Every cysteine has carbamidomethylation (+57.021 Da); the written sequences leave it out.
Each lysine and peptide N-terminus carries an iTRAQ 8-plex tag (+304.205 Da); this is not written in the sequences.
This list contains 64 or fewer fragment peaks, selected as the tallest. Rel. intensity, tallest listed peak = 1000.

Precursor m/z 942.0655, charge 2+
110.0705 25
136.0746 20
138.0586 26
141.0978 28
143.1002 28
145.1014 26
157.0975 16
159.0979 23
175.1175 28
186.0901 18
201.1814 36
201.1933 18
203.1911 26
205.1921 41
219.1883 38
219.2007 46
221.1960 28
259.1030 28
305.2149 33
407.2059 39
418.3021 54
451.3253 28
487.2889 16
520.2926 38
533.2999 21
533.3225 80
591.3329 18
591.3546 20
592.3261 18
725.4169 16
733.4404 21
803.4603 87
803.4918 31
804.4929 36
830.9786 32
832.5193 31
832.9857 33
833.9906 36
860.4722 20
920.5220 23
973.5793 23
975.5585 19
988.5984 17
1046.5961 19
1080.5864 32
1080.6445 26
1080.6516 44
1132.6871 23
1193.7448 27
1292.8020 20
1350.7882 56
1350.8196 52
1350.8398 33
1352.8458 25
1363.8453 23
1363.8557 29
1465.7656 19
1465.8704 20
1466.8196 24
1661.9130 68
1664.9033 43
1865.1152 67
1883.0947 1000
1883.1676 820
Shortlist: {"LDKDIVALMTR": "strong"}
Modified residues: only the fixed ones; Formula: C69[13C]14H147N21[15N]2O23S; Monoisotopic mass: 1882.1171 Da; Error: -0.4 ppm; Explained intensity: 14%; Bond coverage: 9 of 10; Observed mass: 1882.116 Da
Identified fragments:
175.1175	y1
305.2149	tag ion
407.2059	y3
418.3021	b1
520.2926	y4
533.3225	b2
591.3329	y5
803.4918	y7
804.4929	b9^2+
1080.6516	b4
1193.7448	b5
1292.8020	b6
1350.8196	y9
1363.8453	b7

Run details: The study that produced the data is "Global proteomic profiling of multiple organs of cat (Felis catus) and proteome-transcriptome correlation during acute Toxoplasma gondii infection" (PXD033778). Taxonomy: Felis catus. Sample conditions: time: 7 days post-infection. The proteins underwent trypsin digestion. The data come from TripleTOF 5600.